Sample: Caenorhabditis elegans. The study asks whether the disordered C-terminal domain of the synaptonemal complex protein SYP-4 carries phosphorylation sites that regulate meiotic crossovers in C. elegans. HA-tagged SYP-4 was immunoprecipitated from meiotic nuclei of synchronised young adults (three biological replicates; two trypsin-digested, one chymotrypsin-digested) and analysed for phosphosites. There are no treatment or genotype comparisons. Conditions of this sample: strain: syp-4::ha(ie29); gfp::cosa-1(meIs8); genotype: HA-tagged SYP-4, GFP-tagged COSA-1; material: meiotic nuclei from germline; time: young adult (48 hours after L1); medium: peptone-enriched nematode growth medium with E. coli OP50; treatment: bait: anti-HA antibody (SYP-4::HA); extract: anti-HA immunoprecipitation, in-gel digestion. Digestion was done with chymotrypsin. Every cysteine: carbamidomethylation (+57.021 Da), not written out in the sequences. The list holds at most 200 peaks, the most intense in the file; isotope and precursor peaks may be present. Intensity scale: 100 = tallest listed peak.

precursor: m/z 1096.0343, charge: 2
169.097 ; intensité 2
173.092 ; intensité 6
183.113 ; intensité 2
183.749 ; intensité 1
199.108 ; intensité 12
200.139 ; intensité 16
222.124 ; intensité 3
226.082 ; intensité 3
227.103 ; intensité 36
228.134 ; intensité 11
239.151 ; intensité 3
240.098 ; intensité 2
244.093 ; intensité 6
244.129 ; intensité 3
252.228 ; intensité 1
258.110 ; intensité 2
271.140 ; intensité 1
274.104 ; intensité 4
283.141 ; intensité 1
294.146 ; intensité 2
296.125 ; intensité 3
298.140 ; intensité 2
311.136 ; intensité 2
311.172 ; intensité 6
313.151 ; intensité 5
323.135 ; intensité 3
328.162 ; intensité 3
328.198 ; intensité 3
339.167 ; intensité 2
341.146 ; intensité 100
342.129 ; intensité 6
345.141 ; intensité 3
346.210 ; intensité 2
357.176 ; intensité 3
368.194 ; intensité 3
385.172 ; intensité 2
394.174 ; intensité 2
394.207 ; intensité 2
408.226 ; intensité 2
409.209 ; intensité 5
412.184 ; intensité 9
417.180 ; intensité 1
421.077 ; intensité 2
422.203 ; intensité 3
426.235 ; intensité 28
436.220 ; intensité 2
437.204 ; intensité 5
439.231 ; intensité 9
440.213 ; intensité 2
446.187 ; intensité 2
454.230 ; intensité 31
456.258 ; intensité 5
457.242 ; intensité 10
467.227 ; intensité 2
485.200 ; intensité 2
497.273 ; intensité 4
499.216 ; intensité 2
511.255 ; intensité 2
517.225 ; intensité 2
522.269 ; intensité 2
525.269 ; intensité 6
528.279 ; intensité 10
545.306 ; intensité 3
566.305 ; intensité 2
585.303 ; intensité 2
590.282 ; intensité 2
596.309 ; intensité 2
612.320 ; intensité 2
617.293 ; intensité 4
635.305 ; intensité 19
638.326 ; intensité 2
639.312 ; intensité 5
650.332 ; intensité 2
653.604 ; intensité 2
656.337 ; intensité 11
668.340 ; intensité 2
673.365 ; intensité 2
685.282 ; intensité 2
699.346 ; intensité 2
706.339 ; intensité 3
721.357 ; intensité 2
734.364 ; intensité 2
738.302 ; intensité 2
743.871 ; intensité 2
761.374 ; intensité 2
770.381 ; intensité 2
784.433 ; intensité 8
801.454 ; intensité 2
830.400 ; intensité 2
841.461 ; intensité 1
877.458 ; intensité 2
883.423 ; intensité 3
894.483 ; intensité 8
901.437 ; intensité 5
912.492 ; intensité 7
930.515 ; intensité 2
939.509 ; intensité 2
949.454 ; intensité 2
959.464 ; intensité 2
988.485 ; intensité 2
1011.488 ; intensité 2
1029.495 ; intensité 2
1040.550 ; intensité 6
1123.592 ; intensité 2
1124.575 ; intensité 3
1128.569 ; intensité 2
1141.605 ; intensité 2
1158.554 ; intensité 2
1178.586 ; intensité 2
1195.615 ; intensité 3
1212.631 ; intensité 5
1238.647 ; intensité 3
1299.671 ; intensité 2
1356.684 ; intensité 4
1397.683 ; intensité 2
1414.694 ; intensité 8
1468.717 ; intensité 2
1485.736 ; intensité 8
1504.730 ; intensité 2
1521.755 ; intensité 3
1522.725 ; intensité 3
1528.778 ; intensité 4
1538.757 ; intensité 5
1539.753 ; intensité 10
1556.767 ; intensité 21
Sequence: AEKQAQKQQTASDAAPENIY
How sure: probable
Mods: none | Bond coverage: 13 of 19 | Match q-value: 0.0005 | Protein: Protein isy-1 (isy-1, Q20716) | Residues: 192-211 | Taxon: Caenorhabditis elegans | Precursor neutral mass: 2190.054 Da | Order taken from the database: A1-Q4, P16-E17, N18-Y20
Peak identities:
mz,ion
173.092,a2
258.110,internal DAA
274.104,internal ASD
298.140,internal APE
311.172,b3-18
323.135,internal PEN-18
328.162,internal QAQ
328.198,internal KQA
339.167,internal ENI-18
341.146,internal PEN
345.141,internal ASDA
357.176,internal ENI
409.209,y3
412.184,internal APEN
439.231,b4-18
440.213,b4-17
454.230,internal PENI
456.258,internal KQAQ
457.242,b4
511.255,b5-17
528.279,b5
617.293,y5-18
635.305,y5
638.326,b6-18
639.312,b6-17
650.332,b12(2+)
656.337,b6
706.339,y6
734.364,b14-18(2+)
770.381,b15-17(2+)
784.433,b7
883.423,b17-17(2+)
894.483,b8-18
912.492,b8
1040.550,b9
1123.592,b10-18
1124.575,b10-17
1141.605,b10
1195.615,b11-17
1212.631,b11
1299.671,b12
1414.694,b13
1468.717,b14-17
1485.736,b14
1528.778,a15
1538.757,b15-18
1539.753,b15-17
1556.767,b15